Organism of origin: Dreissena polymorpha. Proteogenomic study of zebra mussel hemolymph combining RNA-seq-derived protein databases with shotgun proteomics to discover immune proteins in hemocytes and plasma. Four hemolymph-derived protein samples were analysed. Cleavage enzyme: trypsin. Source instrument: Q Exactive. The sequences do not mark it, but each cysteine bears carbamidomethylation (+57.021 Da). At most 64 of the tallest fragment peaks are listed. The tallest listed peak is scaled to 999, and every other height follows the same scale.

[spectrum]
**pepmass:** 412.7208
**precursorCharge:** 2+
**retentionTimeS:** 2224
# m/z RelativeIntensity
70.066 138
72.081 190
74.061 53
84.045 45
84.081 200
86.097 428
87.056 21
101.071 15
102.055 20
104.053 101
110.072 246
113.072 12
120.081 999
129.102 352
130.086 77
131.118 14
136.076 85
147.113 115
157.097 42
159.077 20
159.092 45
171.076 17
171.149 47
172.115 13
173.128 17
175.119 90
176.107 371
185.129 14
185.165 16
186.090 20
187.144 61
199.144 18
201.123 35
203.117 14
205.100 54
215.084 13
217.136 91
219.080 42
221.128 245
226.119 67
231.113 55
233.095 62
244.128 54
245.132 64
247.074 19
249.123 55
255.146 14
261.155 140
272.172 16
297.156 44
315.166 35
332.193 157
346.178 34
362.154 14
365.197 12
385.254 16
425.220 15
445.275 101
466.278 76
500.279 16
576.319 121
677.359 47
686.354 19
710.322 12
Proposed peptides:
* FTMIANK [99%]
Modified residues: none; Formula: C37H61N9O10S; Calculated mass: 823.4262 Da; Explained intensity: 65%; Backbone bonds with an ion: 6 of 6; Protein match: Uncharacterized protein (DPMN_013757, A0A9D4S3Y4); Residues: 649-655; Measured neutral mass: 823.427 Da
What each peak is: 74.061 [imm. T], 84.081 [imm. K-17], 86.097 [imm. L/I], 87.056 [imm. N], 104.053 [imm. M], 120.081 [imm. F], 129.102 [y1-18], 130.086 [y1-17], 147.113 [y1], 185.129 [internal IA], 205.100 [internal TM-28], 215.084 [internal TM-18], 217.136 [internal MI-28], 221.128 [a2], 231.113 [b2-18], 233.095 [internal TM], 244.128 [y2-17], 245.132 [internal MI], 249.123 [b2], 261.155 [y2], 315.166 [y3-17], 332.193 [y3], 346.178 [internal TMI], 362.154 [b3-18], 445.275 [y4], 576.319 [y5], 677.359 [y6]